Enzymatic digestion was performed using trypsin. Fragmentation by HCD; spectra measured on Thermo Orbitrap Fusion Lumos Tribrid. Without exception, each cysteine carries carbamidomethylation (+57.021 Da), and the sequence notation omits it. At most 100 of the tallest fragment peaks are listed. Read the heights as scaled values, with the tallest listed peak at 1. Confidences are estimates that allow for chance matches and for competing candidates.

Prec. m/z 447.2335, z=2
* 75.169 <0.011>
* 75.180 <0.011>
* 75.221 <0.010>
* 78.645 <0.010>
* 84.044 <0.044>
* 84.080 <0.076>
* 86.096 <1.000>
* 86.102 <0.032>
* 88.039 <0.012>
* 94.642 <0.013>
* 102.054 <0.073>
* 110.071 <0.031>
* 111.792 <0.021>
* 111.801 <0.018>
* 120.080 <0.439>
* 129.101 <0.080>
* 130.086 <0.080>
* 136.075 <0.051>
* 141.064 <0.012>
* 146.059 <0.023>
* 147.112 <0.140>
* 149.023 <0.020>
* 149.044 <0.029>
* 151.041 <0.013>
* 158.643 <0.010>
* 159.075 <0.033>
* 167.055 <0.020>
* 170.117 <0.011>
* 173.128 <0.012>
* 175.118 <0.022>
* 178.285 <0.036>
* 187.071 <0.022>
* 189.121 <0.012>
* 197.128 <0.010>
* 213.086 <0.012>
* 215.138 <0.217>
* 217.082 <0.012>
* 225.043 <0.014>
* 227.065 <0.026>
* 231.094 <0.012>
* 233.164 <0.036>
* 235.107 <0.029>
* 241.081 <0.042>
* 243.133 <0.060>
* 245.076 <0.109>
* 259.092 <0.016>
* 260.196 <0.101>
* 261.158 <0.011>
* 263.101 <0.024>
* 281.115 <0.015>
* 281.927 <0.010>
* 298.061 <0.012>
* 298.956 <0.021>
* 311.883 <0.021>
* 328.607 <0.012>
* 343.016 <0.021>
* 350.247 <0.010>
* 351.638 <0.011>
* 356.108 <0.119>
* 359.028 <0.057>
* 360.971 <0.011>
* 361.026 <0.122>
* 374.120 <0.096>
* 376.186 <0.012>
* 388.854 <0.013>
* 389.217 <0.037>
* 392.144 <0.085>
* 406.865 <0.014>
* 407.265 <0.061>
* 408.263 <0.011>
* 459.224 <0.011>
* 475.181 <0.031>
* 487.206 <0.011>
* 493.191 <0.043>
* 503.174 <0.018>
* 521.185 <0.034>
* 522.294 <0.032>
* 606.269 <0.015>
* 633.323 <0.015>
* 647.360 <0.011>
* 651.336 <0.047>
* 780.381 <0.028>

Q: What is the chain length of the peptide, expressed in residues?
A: The peptide is 7 residues long.

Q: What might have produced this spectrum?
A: LEEDFIK (confidence 99%)

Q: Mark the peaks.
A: immonium L/I (86.10), immonium F (120.08), a2 (215.14), y1 (147.11), int. EED-H2O (356.11), int. ED (245.08), y2 (260.20), int. EED (374.12), int. EDF (392.14), y1-NH3 (130.09), y1-H2O (129.10), immonium K-NH3 (84.08), immonium E (102.05), y3 (407.27), b2 (243.13), y5 (651.34), immonium E-H2O (84.04), int. EE-H2O (241.08), int. FI-CO (233.16), int. EEDF (521.19), y4 (522.29), int. DF-CO (235.11), y6 (780.38), int. ED-H2O (227.07), int. DF (263.10), int. EE (259.09), y5-H2O (633.32), int. DFI (376.19), int. ED-CO (217.08), immonium D (88.04), b4 (487.21), int. FI (261.16)

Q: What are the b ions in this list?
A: b2 and b4.

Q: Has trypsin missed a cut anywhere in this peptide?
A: No, none.